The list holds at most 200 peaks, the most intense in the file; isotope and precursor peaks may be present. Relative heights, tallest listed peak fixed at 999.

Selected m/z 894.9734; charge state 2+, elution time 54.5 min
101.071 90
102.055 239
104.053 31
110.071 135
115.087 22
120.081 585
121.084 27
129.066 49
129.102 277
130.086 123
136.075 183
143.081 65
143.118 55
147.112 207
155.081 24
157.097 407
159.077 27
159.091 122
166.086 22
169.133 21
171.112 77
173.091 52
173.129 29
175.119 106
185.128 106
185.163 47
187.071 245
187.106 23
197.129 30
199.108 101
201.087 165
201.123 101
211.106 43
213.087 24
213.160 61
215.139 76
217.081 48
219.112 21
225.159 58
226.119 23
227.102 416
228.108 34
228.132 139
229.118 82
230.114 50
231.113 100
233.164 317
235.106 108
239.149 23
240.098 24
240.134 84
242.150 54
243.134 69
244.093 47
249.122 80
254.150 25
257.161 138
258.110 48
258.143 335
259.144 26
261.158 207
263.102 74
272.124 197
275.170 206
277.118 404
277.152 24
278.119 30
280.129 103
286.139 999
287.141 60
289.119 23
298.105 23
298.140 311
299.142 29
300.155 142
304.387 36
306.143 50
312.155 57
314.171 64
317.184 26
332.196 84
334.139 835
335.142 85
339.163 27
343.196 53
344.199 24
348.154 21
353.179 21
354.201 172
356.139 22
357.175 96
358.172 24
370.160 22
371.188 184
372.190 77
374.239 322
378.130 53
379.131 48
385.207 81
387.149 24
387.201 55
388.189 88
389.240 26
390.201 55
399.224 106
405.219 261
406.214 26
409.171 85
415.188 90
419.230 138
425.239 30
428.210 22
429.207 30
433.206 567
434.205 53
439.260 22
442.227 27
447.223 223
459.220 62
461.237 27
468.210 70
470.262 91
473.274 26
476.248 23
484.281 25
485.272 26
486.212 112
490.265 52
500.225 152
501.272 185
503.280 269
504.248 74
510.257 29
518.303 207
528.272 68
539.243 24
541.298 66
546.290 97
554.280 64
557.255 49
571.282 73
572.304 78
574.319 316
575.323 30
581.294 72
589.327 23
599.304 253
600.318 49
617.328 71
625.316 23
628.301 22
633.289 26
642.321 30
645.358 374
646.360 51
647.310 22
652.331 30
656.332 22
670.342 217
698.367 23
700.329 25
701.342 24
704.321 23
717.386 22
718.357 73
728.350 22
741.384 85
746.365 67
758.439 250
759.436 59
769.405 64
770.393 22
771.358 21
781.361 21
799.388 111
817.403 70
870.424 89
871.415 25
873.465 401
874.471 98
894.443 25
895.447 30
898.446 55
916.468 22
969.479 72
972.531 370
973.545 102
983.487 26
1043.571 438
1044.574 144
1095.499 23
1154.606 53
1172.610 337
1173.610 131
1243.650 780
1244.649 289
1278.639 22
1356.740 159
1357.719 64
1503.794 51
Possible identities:
1. VGEFIAEAVDIAAEVQK 99%
PTMs: none | Elemental formula: C80H129N19O27 | Theoretical neutral mass: 1787.9305 Da | Bonds covered: 15 of 16 | Source protein: Serine hydroxymethyltransferase (PCOR1329_LOCUS23463, A0ABN9RSZ7) | Position in protein: 435-451 | Neutral mass: 1787.932 Da | Order not fixed by the main ion series: V1-G2
Fragment matches: 147.112 y1; 275.170 y2; 374.239 y3; 503.280 y4; 574.319 y5; 645.358 y6; 758.439 y7; 873.465 y8; 972.531 y9; 1043.571 y10; 1172.610 y11; 1243.650 y12; 1356.740 y13; 1503.794 y14; 157.097 b2; 286.139 b3; 433.206 b4; 546.290 b5; 617.328 b6; 746.365 b7; 817.403 b8; 916.468 b9; 130.086 y1-NH3; 257.161 y2-H2O; 485.272 y4-H2O; 1154.606 y11-H2O; 129.102 a2; 258.143 a3; 115.087 AA-CO internal; 143.081 AA internal; 143.118 AV-CO internal; 159.077 GE-CO internal; 171.112 AV internal; 173.091 AE-CO internal; 185.128 IA internal; 187.071 GE internal; 201.087 AE internal; 201.123 DI-CO internal; 228.132 VQ internal; 229.118 DI internal; 233.164 FI-CO internal; 249.122 EF-CO internal; 261.158 FI internal; 272.124 AEA internal; 277.118 EF internal; 300.155 EAV internal; 314.171 IAE internal; 332.196 FIA internal; 334.139 GEF internal; 339.163 EVQ-H2O internal; 357.175 EVQ internal; 372.190 EFI-H2O internal; 385.207 IAEA internal; 390.201 EFI internal; 399.224 AVDI internal; 428.210 AEVQ internal; 447.223 GEFI internal; 461.237 EFIA internal; 101.071 imm Q; 102.055 imm E; 120.081 imm F; 121.084 imm F isotope; 259.144 a3 isotope; 278.119 EF internal isotope; 287.141 b3 isotope; 335.142 GEF internal isotope; 434.205 b4 isotope; 575.323 y5 isotope; 646.360 y6 isotope; 759.436 y7 isotope; 874.471 y8 isotope; 1044.574 y10 isotope; 1173.610 y11 isotope; 1244.649 y12 isotope

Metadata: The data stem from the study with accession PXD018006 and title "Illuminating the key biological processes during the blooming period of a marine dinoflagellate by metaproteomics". The sample was obtained from Prorocentrum donghaiense. The sample: material: cells (field phytoplankton); setting: coastal sea, dinoflagellate bloom area; extract: tryptic peptides, high-pH reversed-phase fraction. The sample was digested using trypsin. The mass spectrometer used was Q Exactive HF, with HCD as the fragmentation method.